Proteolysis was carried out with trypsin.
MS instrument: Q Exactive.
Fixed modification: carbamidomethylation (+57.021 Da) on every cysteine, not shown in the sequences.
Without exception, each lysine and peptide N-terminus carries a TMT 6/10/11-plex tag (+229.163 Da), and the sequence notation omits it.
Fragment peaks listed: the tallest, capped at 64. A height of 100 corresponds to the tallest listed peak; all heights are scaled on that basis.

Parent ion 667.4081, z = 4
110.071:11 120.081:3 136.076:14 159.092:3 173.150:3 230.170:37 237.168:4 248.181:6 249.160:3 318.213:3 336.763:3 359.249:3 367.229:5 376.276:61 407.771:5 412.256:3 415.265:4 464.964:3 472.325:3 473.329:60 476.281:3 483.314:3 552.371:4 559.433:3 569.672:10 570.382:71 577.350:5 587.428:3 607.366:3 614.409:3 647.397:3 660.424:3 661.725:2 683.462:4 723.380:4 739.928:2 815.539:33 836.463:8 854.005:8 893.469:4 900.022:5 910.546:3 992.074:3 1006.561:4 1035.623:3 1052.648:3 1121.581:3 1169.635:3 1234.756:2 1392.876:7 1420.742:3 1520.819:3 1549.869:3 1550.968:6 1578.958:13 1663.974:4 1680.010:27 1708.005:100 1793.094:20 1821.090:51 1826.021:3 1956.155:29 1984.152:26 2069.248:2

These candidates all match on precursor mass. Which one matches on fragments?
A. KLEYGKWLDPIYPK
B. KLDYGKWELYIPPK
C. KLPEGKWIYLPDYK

Result: B, KLDYGKWELYIPPK. Matches (b and y ions) = 5 for A, 14 for B and 2 for C.

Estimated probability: 0.99
Assignments:
376.276,y1
473.329,y2
237.168,y2^2
570.382,y3
683.462,y4
587.428,b1
815.539,b3
1035.623,b5
1392.876,b6
464.964,b6^3
1578.958,b7
1708.005,b8
1821.090,b9
1984.152,b10
359.249,y1-NH3
552.371,y3-H2O
559.433,a1
1550.968,a7
1680.010,a8
1793.094,a9
1956.155,a10
136.076,imm(Y)
159.092,imm(W)
230.170,whole tag